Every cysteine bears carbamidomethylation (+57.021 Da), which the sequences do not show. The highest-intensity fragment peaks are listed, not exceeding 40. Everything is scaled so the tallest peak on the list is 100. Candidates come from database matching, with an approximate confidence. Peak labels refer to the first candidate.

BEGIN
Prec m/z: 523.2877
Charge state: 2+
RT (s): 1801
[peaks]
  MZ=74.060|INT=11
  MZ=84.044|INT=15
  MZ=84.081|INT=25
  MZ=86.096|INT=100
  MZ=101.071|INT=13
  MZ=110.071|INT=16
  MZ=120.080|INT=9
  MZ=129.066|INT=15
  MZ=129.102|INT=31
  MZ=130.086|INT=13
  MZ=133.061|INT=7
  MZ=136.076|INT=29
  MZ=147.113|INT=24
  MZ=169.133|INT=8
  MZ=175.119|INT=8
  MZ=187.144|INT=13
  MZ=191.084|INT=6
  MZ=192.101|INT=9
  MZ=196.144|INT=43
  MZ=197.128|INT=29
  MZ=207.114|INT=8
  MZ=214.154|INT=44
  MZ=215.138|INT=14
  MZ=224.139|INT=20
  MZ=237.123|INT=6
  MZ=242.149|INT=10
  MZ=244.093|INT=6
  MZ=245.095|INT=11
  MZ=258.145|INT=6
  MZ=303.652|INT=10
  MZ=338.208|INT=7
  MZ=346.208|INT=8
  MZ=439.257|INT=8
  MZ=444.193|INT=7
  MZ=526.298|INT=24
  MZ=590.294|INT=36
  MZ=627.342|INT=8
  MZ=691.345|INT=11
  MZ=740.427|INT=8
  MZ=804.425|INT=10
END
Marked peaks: y1 (147.113), y3 (346.208), y5 (590.294), y6 (691.345), y7 (804.425), b2 (242.149), y1-H2O (129.102), y1-NH3 (130.086), y2-NH3 (258.145), y5-CH4SO (526.298), y6-CH4SO (627.342), y7-CH4SO (740.427), b2-H2O (224.139), b3-NH3 (338.208), b4-NH3 (439.257), a1 (101.071), a2 (214.154), internal LT-CO (187.144), internal LT-H2O (197.128), internal LT (215.138), internal PM[Oxidation] (245.095), internal PM[Oxidation]AQ (444.193), immonium T (74.060), immonium Q-NH3 (84.044), immonium K-NH3 (84.081), immonium L/I (86.096)
Rank 1: QILTPM[Oxidation]AQK
P(correct): 0.99
Modified residues: oxidation on M6; Elemental formula: C45H80N12O14S; Calculated monoisotopic mass: 1044.5638 Da; Precursor mass error: -2.8 ppm; Bonds covered: 5 of 8; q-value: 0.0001; Species: Homo sapiens; Observed mass: 1044.561 Da; Order taken from the database: Q1-I2, P5-M6, A7-Q8

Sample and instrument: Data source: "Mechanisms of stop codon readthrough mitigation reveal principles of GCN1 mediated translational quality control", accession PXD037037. The study covers Caenorhabditis elegans and Homo sapiens. Cleaved with trypsin. Mass spectrometer Q Exactive HF, fragmentation HCD.